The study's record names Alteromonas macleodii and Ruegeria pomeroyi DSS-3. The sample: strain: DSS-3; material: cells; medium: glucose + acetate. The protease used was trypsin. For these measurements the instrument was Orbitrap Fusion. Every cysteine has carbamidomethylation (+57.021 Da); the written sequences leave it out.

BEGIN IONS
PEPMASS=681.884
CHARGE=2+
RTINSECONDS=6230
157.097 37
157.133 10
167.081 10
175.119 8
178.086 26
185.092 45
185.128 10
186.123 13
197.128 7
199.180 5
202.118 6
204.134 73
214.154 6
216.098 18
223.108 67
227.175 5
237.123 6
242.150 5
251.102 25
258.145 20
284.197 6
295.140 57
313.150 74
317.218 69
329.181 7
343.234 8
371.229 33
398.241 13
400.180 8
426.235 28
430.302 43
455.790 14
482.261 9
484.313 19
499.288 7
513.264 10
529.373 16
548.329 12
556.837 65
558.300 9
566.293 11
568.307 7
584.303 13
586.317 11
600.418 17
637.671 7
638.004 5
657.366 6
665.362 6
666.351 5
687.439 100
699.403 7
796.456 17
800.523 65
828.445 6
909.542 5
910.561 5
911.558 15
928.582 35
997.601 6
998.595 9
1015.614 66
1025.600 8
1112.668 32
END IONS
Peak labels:
mz,ion
204.13,y2
317.22,y3
430.30,y4
529.37,y5
687.44,y7
800.52,y8
928.58,y9
1015.61,y10
1112.67,y11
556.84,y11(2+)
251.10,b2
186.12,y2-18
911.56,y9-17
455.79,y9-18(2+)
997.60,y10-18
998.60,y10-17
548.33,y11-17(2+)
223.11,a2
157.10,internal SP-28
167.08,internal SP-18
185.09,internal SP
199.18,internal IL-28
214.15,internal QI-28
216.10,internal SQ
227.18,internal IL
242.15,internal QI
258.15,internal SAV
284.20,internal AVI
295.14,internal PSQ-18
313.15,internal PSQ
329.18,internal SQI
371.23,internal ISAV
400.18,internal SPSQ
426.24,internal PSQI
513.26,internal PSQIS
584.30,internal PSQISA
Possible sequences:
1) YSPSQISAVILGK: 99%
Modifications: none
Elemental formula: C62H103N15O19
Monoisotopic mass: 1361.7555 Da
Intensity explained: 81%
Cleavages seen: 9 of 12
From protein: Chaperone protein DnaK (dnaK, Q5LWJ6)
Location: 109-121